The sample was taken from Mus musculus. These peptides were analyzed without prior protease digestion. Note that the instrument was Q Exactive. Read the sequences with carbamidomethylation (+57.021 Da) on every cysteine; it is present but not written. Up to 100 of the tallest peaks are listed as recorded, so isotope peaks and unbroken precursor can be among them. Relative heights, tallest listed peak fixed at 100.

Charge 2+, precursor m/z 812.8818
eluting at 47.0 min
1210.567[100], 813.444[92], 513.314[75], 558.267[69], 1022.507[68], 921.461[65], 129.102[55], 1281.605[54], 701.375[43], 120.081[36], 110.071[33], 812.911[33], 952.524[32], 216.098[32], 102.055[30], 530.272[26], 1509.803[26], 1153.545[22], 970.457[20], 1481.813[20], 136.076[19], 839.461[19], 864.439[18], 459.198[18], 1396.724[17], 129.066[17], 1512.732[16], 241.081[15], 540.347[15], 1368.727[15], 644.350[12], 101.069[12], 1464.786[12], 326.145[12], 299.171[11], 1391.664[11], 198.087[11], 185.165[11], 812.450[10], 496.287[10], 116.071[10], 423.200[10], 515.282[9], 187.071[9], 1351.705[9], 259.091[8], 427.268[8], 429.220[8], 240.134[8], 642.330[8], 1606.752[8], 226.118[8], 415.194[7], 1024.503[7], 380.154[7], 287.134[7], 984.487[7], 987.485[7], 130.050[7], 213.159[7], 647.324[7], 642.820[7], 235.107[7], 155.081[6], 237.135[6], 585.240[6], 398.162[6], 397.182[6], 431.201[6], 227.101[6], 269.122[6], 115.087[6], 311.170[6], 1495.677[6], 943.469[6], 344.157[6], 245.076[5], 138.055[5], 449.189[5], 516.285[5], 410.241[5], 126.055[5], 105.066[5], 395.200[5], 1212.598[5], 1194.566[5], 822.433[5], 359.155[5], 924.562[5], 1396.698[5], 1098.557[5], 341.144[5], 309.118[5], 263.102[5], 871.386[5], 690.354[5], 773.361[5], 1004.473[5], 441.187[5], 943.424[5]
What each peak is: 513.314 y4, 644.350 y5 +M, 701.375 y6 +G, 864.439 y7 +Y, 921.461 y8 +G, 1022.507 y9 +T, 1153.545 y10 +M, 1210.567 y11 +G, 1281.605 y12 +A, 129.066 b2 +GA, 216.098 b3 +S, 344.157 b4 +Q, 415.194 b5 +A, 496.287 y4-NH3, 1391.664 y13-H2O, 198.087 b3-H2O, 326.145 b4-H2O, 397.182 b5-H2O, 398.162 b5-NH3, 585.240 b7-H2O, 101.069 a2, 269.122 internal ASQ-H2O, 287.134 internal ASQ, 136.076 imm. Y
Proposed peptides:
#1 GASQAGMTGYGMPRQI, very strong
Mods: none
Formula: C67H109N21O22S2
Error: -0.4 ppm
Explained intensity: 39%
Backbone bonds with an ion: 11 of 15
Neutral mass: 1623.749 Da